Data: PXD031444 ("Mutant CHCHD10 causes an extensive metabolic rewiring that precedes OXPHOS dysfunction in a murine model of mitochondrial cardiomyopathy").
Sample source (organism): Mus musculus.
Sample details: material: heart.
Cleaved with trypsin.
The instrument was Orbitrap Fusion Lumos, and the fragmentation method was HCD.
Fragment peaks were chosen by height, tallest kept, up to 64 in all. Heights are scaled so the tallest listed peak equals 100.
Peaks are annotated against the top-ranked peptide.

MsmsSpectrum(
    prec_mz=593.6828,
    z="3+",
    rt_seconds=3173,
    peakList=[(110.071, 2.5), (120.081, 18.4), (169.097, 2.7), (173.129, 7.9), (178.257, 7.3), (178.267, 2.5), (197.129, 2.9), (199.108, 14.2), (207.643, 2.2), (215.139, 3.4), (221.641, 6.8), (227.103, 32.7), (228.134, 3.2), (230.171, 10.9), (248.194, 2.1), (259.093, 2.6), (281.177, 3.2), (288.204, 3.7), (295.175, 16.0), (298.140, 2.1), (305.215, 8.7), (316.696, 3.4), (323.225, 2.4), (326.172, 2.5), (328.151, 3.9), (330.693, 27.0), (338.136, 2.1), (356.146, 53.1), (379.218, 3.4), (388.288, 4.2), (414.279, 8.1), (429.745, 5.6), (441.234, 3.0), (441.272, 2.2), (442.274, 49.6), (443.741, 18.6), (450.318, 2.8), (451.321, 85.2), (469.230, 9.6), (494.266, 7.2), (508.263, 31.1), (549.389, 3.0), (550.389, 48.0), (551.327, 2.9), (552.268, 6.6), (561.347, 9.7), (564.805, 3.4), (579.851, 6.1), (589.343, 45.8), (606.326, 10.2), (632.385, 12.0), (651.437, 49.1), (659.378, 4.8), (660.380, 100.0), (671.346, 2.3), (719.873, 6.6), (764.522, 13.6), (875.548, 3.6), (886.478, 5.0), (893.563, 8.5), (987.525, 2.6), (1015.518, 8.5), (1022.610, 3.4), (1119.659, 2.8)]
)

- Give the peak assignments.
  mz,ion
451.321,y1 +K(+304.21)
550.389,y2 +V
651.437,y3 +T
764.522,y4 +L
893.563,y5 +E
1022.610,y6 +E
1119.659,y7 +P
442.274,b1 +(+304.21)-H
221.641,b1++
589.343,b2 +F
295.175,b2++
660.380,b3 +A
330.693,b3++
379.218,b4++ +P
886.478,b5 +E
443.741,b5++
1015.518,b6 +E
508.263,b6++
564.805,b7++ +L
875.548,y5-H2O
551.327,y7-H2O++
606.326,b8-H2O++
414.279,a1
561.347,a2
632.385,a3
987.525,a6
169.097,internal-AP
197.129,internal-LT-H2O
199.108,internal-PE-CO
215.139,internal-LT
227.103,internal-PE
259.093,internal-EE
298.140,internal-APE
338.136,internal-PEE-H2O
356.146,internal-PEE
469.230,internal-PEEL
110.071,immonium H
120.081,immonium F
305.215,cleaved tag

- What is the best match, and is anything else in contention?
  1. (+304.21)-HFAPEELTVK(+304.21), confident

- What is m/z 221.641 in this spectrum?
  m/z 221.641 is assigned as b1++, that is, the first residue (H), charge 2+.

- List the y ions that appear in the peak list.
  y1, y2, y3, y4, y5, y6 and y7.

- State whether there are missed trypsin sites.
  No, none.

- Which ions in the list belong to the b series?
  b1, b2, b3, b4, b5, b6 and b7.